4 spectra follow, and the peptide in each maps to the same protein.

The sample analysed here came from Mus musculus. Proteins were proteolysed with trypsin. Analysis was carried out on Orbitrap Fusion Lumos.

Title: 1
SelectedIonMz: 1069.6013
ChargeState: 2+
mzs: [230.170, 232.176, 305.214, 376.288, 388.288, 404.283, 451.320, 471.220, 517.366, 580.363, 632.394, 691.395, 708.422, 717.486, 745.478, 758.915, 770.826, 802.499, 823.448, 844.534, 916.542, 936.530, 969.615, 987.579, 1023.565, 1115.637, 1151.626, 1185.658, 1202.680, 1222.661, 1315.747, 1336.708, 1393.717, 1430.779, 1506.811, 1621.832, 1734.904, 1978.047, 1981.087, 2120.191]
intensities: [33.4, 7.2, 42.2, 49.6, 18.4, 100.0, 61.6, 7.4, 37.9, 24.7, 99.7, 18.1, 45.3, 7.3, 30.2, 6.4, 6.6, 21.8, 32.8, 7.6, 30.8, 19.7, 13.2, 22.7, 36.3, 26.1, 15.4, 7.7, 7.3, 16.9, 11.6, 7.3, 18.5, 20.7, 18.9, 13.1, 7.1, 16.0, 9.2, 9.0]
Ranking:
1. [TMTpro]-VIDLGNAQSLDQEK[TMTpro], 0.99
Marked peaks: 451.32 [y1]; 580.36 [y2]; 708.42 [y3]; 823.45 [y4]; 936.53 [y5]; 1023.57 [y6]; 1151.63 [y7]; 1222.66 [y8]; 1336.71 [y9]; 1393.72 [y10]; 1506.81 [y11]; 1621.83 [y12]; 1734.90 [y13]; 404.28 [b1]; 517.37 [b2]; 632.39 [b3]; 745.48 [b4]; 802.50 [b5]; 916.54 [b6]; 987.58 [b7]; 1115.64 [b8]; 1202.68 [b9]; 1315.75 [b10]; 1430.78 [b11]; 691.40 [y3-NH3]; 376.29 [a1]; 717.49 [a4]; 305.21 [intact tag]

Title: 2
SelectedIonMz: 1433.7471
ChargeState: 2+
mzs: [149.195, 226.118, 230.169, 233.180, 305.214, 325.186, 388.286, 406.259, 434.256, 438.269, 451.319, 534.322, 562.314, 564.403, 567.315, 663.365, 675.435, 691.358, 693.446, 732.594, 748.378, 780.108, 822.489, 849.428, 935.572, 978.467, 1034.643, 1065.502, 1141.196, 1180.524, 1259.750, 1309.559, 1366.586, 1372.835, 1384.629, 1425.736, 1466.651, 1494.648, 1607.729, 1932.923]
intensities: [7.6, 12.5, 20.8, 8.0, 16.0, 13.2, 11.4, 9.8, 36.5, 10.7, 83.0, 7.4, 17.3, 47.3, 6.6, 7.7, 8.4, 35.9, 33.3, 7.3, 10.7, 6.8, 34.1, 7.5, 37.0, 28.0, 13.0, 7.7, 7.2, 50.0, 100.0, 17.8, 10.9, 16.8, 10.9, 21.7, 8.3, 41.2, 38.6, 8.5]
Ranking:
1. [TMTpro]-EQEGTESDEGQLPQVLEELK[TMTpro], 0.99
Marked peaks: 451.32 [y1]; 564.40 [y2]; 693.45 [y3]; 822.49 [y4]; 935.57 [y5]; 1034.64 [y6]; 1259.75 [y8]; 1372.84 [y9]; 434.26 [b1]; 562.31 [b2]; 691.36 [b3]; 748.38 [b4]; 849.43 [b5]; 978.47 [b6]; 1065.50 [b7]; 1180.52 [b8]; 1309.56 [b9]; 1366.59 [b10]; 1494.65 [b11]; 1607.73 [b12]; 675.44 [y3-H2O]; 406.26 [a1]; 534.32 [a2]; 663.37 [a3]; 1466.65 [a11]; 226.12 [internal-PQ]; 325.19 [internal-PQV]; 438.27 [internal-LPQV]; 567.32 [internal-PQVLE]; 305.21 [intact tag]

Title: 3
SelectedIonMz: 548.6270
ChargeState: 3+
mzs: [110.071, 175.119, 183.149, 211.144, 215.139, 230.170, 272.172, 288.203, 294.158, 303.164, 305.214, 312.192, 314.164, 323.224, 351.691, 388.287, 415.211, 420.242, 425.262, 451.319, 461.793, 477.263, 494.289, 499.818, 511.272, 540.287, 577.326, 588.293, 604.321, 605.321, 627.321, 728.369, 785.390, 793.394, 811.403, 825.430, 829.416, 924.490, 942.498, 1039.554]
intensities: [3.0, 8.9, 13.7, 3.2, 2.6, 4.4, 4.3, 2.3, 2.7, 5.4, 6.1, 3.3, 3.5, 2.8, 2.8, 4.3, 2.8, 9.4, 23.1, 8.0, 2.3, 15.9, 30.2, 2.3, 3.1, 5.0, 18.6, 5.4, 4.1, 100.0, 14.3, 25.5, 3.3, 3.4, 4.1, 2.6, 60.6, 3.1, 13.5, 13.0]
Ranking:
1. [TMTpro]-DGQPLTTSDHIR, 0.99
Marked peaks: 175.12 [y1]; 288.20 [y2]; 425.26 [y3]; 540.29 [y4]; 627.32 [y5]; 314.16 [y5(2+)]; 728.37 [y6]; 829.42 [y7]; 415.21 [y7(2+)]; 942.50 [y8]; 1039.55 [y9]; 420.24 [b1]; 477.26 [b2]; 605.32 [b3]; 811.40 [y7-H2O]; 924.49 [y8-H2O]; 511.27 [y9-H2O(2+)]; 588.29 [b3-NH3]; 577.33 [a3]; 183.15 [internal-PL-CO]; 211.14 [internal-PL]; 215.14 [internal-LT]; 312.19 [internal-PLT]; 110.07 [H immonium]; 305.21 [intact tag]

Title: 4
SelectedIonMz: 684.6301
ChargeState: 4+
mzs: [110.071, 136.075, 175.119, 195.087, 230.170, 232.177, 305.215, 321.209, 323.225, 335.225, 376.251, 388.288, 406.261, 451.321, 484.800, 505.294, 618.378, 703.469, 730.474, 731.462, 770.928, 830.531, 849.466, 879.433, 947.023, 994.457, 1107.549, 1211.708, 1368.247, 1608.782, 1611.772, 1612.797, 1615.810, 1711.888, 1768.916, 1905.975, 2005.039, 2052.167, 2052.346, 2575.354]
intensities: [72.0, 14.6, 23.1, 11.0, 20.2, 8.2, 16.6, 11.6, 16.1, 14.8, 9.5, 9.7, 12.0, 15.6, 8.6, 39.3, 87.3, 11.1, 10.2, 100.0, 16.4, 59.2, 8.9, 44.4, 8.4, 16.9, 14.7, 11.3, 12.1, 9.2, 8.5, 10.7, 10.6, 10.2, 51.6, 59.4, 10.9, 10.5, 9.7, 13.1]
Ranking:
1. [TMTpro]-AELLVHGGDK[TMTpro]LDAENQVYR, 0.99
Marked peaks: 175.12 [y1]; 879.43 [y7]; 994.46 [y8]; 1107.55 [y9]; 1711.89 [y12]; 1768.92 [y13]; 1905.98 [y14]; 2005.04 [y15]; 376.25 [b1]; 505.29 [b2]; 618.38 [b3]; 731.46 [b4]; 830.53 [b5]; 703.47 [a4]; 1368.25 [precursor(2+)]; 195.09 [internal-HG]; 110.07 [H immonium]; 136.08 [Y immonium]; 305.22 [intact tag]

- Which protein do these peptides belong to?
  Obscurin (Obscn, A2AAJ9).